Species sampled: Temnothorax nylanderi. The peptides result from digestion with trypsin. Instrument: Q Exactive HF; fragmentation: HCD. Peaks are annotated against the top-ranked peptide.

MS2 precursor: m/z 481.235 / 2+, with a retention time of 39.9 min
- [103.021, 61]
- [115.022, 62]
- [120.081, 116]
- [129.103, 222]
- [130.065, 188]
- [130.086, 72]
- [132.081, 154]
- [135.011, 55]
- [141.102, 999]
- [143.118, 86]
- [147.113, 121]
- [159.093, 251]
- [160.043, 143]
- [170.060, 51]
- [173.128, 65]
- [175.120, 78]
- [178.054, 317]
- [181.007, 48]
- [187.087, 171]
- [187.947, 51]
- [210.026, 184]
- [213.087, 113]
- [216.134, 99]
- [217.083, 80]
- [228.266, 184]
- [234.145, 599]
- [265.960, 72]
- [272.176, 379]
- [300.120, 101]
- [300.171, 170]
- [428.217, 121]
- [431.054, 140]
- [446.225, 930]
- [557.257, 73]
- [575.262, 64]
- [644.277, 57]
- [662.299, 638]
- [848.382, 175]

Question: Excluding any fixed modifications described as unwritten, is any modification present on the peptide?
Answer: No reportable modification.

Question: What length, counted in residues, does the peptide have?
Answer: Length: 8 residues.

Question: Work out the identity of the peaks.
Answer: 129.103 y1-H2O | 130.086 y1-NH3 | 147.113 y1 | 159.093 immonium W | 213.087 internal PD | 216.134 y2-H2O | 217.083 internal SE | 234.145 y2 | 272.176 a2 | 300.120 internal PDS | 300.171 b2 | 428.217 y4-H2O | 446.225 y4 | 557.257 y5-H2O | 575.262 y5 | 662.299 y6 | 848.382 y7

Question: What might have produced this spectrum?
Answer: LWSEPDSK - 0.99